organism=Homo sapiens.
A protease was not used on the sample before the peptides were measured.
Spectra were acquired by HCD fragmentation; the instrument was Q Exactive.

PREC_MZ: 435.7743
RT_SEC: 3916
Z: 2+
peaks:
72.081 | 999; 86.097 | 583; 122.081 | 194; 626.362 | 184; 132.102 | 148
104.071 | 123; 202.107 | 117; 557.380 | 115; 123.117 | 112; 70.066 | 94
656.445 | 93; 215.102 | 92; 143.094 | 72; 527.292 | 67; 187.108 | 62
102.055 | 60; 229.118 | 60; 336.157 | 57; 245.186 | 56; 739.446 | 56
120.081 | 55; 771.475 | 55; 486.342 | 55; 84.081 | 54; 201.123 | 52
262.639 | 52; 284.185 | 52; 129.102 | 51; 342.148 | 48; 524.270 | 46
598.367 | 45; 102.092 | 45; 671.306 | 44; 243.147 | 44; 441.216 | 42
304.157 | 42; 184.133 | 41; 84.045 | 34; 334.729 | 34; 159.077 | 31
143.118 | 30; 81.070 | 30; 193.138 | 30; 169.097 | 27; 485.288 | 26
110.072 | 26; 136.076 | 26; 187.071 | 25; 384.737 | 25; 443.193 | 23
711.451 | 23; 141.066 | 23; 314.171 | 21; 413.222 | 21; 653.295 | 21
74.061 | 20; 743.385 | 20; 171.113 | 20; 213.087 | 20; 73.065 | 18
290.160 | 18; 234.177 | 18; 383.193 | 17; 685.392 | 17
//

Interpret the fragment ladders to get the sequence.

Neutral mass 869.534 Da (precursor m/z 435.7743, 2+).

y ladder, read from the C-terminal end, beginning with water plus a proton (19.018):
y1 132.102: +113.084 = L/I
y ion 486.342: +354.240 = unidentified residues
y ion 557.380: +71.038 = A
y ion 656.445: +99.065 = V
y ion 771.475: +115.030 = D
How far from the last y ion to MH+? 99.07 = V

b ladder, starting at 1.007 for a proton, read from the N-terminus:
b2 215.102: +214.095 = a gap that could be D + V
b3 314.171: +99.069 = V
b ion 739.446: +425.275 = unidentified residues
Last b -> MH+ - H2O (whole peptide): 113.08 = L/I

Reading, N- to C-terminus: VDVA[gap 354.240]L (unresolved stretches are given as masses). Mass does not tell L from I, so L stands for either.

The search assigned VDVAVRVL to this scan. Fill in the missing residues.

354.240 = VRV (calculated 354.238)
The whole peptide comes to 869.533 Da, against 869.534 measured.

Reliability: 0.95
Peak identities: imm(V) = 72.081, imm(L/I) = 86.097, y1 = 132.102, y5 = 557.380, y6 = 656.445, b2 = 215.102, a2 = 187.108, b7 = 739.446, y7 = 771.475, y4 = 486.342, internal VA-28 = 143.118, a7 = 711.451, b3 = 314.171, internal VA = 171.113